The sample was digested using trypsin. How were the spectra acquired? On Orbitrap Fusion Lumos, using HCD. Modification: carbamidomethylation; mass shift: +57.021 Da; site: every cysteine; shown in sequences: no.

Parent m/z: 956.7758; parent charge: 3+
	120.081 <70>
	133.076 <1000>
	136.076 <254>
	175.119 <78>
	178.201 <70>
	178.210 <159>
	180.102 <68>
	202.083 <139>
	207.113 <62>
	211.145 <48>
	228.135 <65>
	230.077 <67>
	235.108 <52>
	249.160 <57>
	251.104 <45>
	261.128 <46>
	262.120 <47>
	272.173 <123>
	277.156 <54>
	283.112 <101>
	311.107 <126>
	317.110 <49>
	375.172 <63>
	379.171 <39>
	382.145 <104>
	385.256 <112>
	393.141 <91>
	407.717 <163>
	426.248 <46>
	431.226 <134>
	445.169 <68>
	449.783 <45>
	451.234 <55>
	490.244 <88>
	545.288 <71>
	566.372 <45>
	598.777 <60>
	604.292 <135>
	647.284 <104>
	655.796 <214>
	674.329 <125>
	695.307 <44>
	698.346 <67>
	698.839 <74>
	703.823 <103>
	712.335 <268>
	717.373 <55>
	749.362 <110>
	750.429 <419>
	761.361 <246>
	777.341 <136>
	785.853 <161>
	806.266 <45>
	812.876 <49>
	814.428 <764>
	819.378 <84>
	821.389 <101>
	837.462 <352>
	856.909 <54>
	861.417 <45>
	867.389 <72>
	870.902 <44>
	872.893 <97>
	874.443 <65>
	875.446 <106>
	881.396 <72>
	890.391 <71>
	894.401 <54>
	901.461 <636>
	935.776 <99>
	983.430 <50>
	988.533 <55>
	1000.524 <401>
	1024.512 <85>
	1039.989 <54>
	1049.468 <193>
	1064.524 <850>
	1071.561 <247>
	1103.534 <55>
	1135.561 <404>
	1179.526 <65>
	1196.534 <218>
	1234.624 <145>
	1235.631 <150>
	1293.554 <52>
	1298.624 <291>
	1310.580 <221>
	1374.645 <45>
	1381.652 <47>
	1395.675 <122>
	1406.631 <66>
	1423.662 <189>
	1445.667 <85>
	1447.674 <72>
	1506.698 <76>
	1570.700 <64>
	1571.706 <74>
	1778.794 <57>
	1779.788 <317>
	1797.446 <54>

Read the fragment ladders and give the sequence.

Neutral precursor mass: 2867.306 Da, from m/z 956.7758 at charge 3+.

y ions, from the C-terminus, starting at water plus a proton (19.018):
y1 175.119: +156.101 = R
y2 272.173: +97.054 = P
y4 490.244: +218.071 = a gap consistent with A + M(+15.99), or M + S
y5 604.292: +114.048 = N
y6 717.373: +113.081 = L/I
y7 814.428: +97.055 = P
y8 901.461: +87.033 = S
y9 1064.524: +163.063 = Y
y10 1135.561: +71.037 = A
y11 1298.624: +163.063 = Y
y12 1445.667: +147.043 = M(+15.99)
Subtracting the last y ion from MH+: 1422.65 = a stretch of undetermined residues

From the N-terminus, the b series, with one proton (1.007) as its origin:
b2 202.083: +201.076 = a gap consistent with N + S
b3 317.110: +115.027 = D
b4 445.169: +128.059 = Q
b 819.378: +374.209 = a stretch of undetermined residues
b 1049.468: +230.090 = a gap consistent with E + T, or M + V
b 1196.534: +147.066 = F
b 1310.580: +114.046 = N
b 1423.662: +113.082 = L/I
b 1570.700: +147.038 = M(+15.99)

From these steps alone: [gap 201.076]DQ[gap 374.209][gap 230.090]FNLM[+15.9949]YAYSPLN[gap 218.071]PR. L is written for L/I.

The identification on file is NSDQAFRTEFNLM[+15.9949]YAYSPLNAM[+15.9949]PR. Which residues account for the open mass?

Gap 201.076 -> NS (201.075)
Gap 374.209 -> AFR (374.207)
Gap 230.090 -> TE (230.090)
Gap 218.071 -> AM[+15.9949] (218.073)
The peptide's calculated mass is 2867.301 Da.

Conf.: 0.99
Annotation: 1064.524 [y9+], 814.428 [y7+], 901.461 [y8+], 750.429 [y7-CH4SO+], 1135.561 [y10+], 1000.524 [y9-CH4SO+], 837.462 [y8-CH4SO+], 1298.624 [y11+], 712.335 [b12++], 136.076 [Imm-Y], 1071.561 [y10-CH4SO+], 1310.580 [b11+], 1196.534 [b10+], 655.796 [b11++], 1049.468 [b9+], 1423.662 [b12+], 407.717 [y7++], 785.853 [b13++], 1235.631 [y11-CH4SO+ isotope], 1234.624 [y11-CH4SO+], 202.083 [b2+], 777.341 [b13-NH3++], 604.292 [y5+], 311.107 [internal-M[+15.9949]Y], 272.173 [y2+], 1395.675 [a12+], 647.284 [b11-NH3++], 382.145 [internal-M[+15.9949]YA], 703.823 [b12-NH3++], 283.112 [internal-M[+15.9949]Y-CO], 490.244 [y4+], 1445.667 [y12+], 819.378 [b7+], 175.119 [y1+], 1506.698 [b13-CH4SO+], 1571.706 [b13+ isotope], 867.389 [b14++], 120.081 [Imm-F], 445.169 [b4+], 1406.631 [b12-NH3+], 228.135 [internal-NL], 1570.700 [b13+], 375.172 [internal-NLM[+15.9949]], 207.113 [internal-YA-CO], 598.777 [b10++], 717.373 [y6+], 451.234 [y8++], 1103.534 [y18++], 1293.554 [b11-NH3+], 235.108 [internal-YA], 317.110 [b3+], 211.145 [internal-PL], 262.120 [internal-FN], 261.128 [internal-LM[+15.9949]], 426.248 [y4-CH4SO+], 251.104 [internal-YS]